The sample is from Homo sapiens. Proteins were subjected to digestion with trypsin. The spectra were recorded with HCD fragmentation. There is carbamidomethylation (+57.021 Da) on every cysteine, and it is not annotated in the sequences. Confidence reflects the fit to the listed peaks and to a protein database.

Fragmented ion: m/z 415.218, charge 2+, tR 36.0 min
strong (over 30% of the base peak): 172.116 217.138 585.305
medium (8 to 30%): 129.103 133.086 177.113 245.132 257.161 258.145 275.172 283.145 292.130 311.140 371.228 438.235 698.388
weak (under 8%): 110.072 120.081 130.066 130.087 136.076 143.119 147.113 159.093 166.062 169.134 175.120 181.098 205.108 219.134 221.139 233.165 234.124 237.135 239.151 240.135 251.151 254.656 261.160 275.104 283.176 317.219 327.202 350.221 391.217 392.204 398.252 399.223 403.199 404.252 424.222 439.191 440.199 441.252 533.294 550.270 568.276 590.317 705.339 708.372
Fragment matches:
- 120.081: F immonium
- 129.103: y1-18
- 130.087: y1-17
- 136.076: Y immonium
- 147.113: y1
- 217.138: a2
- 233.165: int IF-28
- 245.132: b2
- 257.161: y2-18
- 258.145: y2-17
- 261.160: int IF
- 275.172: y2
- 283.145: int FY-28
- 292.130: int YQ
- 311.140: int FY
- 392.204: b3
- 424.222: int IFY
- 438.235: y3
- 568.276: y4-17
- 585.305: y4
- 698.388: y5
Peptide: MIFYQK (99%)
Formula: C40H60N8O9S; Bond coverage: 5 of 5; Protein: Chromosome alignment-maintaining phosphoprotein 1 (CHAMP1, Q96JM3); Protein positions: 52-57